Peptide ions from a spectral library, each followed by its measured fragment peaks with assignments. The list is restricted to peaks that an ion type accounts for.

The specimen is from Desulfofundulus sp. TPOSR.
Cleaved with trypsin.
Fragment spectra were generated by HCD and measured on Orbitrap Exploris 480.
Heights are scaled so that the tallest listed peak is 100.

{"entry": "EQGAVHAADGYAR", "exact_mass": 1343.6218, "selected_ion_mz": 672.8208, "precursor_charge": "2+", "msms": [[110.072, 23, "imm. H"], [258.111, 21, "b2"], [430.707, 70, "y8++"], [466.244, 36, "y4"], [544.271, 28, "y11++"], [652.308, 23, "y6"], [723.345, 71, "y7"], [860.407, 100, "y8"], [959.470, 28, "y9"]]}
Match probability: 99%

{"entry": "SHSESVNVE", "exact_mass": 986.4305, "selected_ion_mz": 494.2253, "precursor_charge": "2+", "msms": [[102.056, 15, "imm. E"], [110.072, 16, "imm. H"], [130.050, 10, "y1-H2O"], [148.061, 62, "y1"], [186.126, 9, "internal-VN-CO"], [214.121, 11, "internal-VN"], [225.100, 26, "b2"], [247.132, 28, "y2"], [441.174, 13, "b4"], [510.195, 18, "b5-H2O"], [528.212, 44, "b5"], [609.268, 35, "b6-H2O"], [627.276, 30, "b6"], [713.323, 19, "a7"], [723.311, 17, "b7-H2O"], [741.321, 100, "b7"]]}
Match probability: 99%

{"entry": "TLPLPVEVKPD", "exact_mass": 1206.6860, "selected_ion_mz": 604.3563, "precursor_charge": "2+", "msms": [[102.056, 8, "imm. E"], [183.150, 52, "internal-LP-CO"], [187.145, 59, "a2"], [197.130, 10, "b2-H2O"], [211.146, 42, "internal-LP"], [215.141, 33, "b2"], [231.098, 15, "y2"], [312.194, 10, "b3"], [326.173, 18, "internal-PVE"], [359.196, 13, "y3"], [392.218, 100, "y7++"], [425.240, 31, "internal-PVEV"], [448.762, 7, "y8++"], [497.288, 15, "y9++"], [553.339, 29, "internal-PVEVK"], [587.305, 15, "y5"], [635.376, 12, "internal-PLPVEV"], [783.430, 85, "y7"], [993.569, 24, "y9"]]}
Match probability: 99%

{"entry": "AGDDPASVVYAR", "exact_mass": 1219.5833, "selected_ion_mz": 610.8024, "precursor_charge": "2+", "msms": [[101.072, 2, "a2"], [129.066, 16, "b2"], [141.103, 4, "internal-PA-CO"], [169.098, 8, "internal-PA"], [173.057, 2, "internal-GD"], [175.121, 6, "y1"], [231.062, 4, "internal-DD"], [244.094, 23, "b3"], [246.158, 4, "y2"], [256.131, 3, "internal-PAS"], [284.126, 2, "internal-DPA"], [288.084, 11, "internal-GDD"], [341.110, 3, "b4-H2O"], [355.199, 3, "internal-PASV"], [359.121, 26, "b4"], [409.221, 14, "y3"], [422.741, 6, "y8-H2O++"], [431.744, 44, "y8++"], [438.164, 3, "b5-H2O"], [454.267, 2, "internal-PASVV"], [456.175, 4, "b5"], [489.259, 3, "y9++"], [508.290, 27, "y4"], [527.213, 5, "b6"], [607.360, 19, "y5"], [614.245, 3, "b7"], [694.392, 46, "y6"], [765.429, 34, "y7"], [862.483, 100, "y8"], [977.508, 9, "y9"], [1092.535, 5, "y10"], [1149.563, 3, "y11"]]}
Match probability: 99%